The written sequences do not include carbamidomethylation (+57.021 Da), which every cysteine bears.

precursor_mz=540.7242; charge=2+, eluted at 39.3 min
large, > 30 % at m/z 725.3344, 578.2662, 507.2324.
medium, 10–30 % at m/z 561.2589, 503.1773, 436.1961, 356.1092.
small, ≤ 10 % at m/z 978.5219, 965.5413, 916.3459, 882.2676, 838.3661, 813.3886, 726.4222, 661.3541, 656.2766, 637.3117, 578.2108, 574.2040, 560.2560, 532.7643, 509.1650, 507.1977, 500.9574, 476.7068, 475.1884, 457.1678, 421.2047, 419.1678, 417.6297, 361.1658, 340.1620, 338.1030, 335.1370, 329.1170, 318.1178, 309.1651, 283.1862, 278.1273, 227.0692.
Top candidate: (pyro)-QDEFAATCR
Confidence in the match: very high
Mods: cyclisation to pyroglutamate on the N-terminus
Theoretical neutral mass: 1079.4342 Da
Precursor error: -0.3 ppm
Backbone bonds with an ion: 5 of 8
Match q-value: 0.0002
Source protein: Uncharacterized protein YejG (yejG, P0AD21)
Matched peaks: 227.0692 [b2], 318.1178 [y2-NH3], 338.1030 [b3-H2O], 356.1092 [b3], 419.1678 [y3-NH3], 436.1961 [y3], 503.1773 [b4], 507.2324 [y4], 560.2560 [y5-H2O], 574.2040 [b5], 578.2662 [y5], 725.3344 [y6]

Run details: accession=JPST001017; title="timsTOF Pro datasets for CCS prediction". Species of origin: Escherichia coli. Tryptic digest of Escherichia coli proteins was fractionated by strong cation exchange (SCX) StageTips and measured on a trapped ion mobility instrument. The data serve to test a model that predicts peptide collision cross section (CCS) values. Sample conditions: run type: fraction series; extract: tryptic digest, SCX StageTip fractionation; fraction: SCX fraction 2. Proteins were cut into peptides with trypsin. Spectra from timsTOF Pro.